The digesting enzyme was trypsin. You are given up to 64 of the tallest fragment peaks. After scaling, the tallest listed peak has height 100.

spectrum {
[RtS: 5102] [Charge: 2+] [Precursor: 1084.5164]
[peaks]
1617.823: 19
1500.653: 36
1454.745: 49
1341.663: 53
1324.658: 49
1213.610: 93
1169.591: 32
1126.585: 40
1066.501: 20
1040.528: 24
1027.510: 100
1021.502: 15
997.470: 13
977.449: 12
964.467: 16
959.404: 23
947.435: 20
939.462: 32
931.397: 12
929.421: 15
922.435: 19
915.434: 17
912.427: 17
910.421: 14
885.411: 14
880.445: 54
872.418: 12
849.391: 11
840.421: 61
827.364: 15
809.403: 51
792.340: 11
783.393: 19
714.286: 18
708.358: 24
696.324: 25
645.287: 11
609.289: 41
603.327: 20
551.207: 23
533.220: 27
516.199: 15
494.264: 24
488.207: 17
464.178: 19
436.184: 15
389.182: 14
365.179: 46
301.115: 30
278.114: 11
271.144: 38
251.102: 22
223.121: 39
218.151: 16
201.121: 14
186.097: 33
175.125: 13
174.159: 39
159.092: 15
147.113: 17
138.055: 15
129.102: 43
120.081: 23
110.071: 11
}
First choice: SYNADYLQSVFATVDEFAK
Assignment confidence: 99%
Mods: none
Theoretical neutral mass: 2167.0110 Da
Mass error: +3.4 ppm
Intensity explained: 51%
Cleavages seen: 15 of 18
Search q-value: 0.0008
Order not fixed by the main ion series: S1-Y2, N3-A4, E16-F17
Explained peaks:
120.08  immonium F
129.10  y1-H2O
147.11  y1
201.12  y2-NH3
218.15  y2
251.10  b2
278.11  YN internal
301.12  NAD internal
436.18  b4
464.18  YNAD internal
494.26  y4
551.21  b5
609.29  y5
708.36  y6
714.29  b6
809.40  y7
827.36  b7
880.45  y8
1027.51  y9
1126.59  y10
1213.61  y11
1324.66  y12-NH3
1341.66  y12
1454.75  y13
1617.82  y14